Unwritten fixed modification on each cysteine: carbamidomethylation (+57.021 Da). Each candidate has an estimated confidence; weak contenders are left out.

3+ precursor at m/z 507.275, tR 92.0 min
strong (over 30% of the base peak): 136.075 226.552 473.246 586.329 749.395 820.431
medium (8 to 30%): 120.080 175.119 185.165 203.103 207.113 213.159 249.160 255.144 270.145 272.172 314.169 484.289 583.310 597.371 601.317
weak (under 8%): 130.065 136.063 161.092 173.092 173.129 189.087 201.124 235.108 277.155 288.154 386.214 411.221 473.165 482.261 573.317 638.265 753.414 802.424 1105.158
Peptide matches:
1) TSVLEAVAYLSNPR, very high
Monoisotopic mass: 1518.8042 Da
Bond coverage: 10 of 13
Protein: DNA replication and repair protein RecF (recF, A0ABX5QS01)
Protein positions: 42-55
Labelled peaks:
mz,ion
175.119,y1
272.172,y2
386.214,y3
473.246,y4
586.329,y5
749.395,y6
820.431,y7
189.087,b2
288.154,b3
601.317,b6
255.144,y2-17
802.424,y7-18
270.145,b3-18
583.310,b6-18
753.414,b8-18
161.092,a2
173.129,internal-LS-28
185.165,internal-VL-28
201.124,internal-LS
207.113,internal-AY-28
213.159,internal-VL
235.108,internal-AY
249.160,internal-YL-28
277.155,internal-YL
314.169,internal-LEA
136.075,Imm-Y

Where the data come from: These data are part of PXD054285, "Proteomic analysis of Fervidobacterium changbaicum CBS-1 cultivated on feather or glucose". Species: Fervidobacterium changbaicum. Conditions of this sample: strain: CBS-1; genome: CP026721. For digestion, trypsin was used. Data acquired on Orbitrap Exploris 480.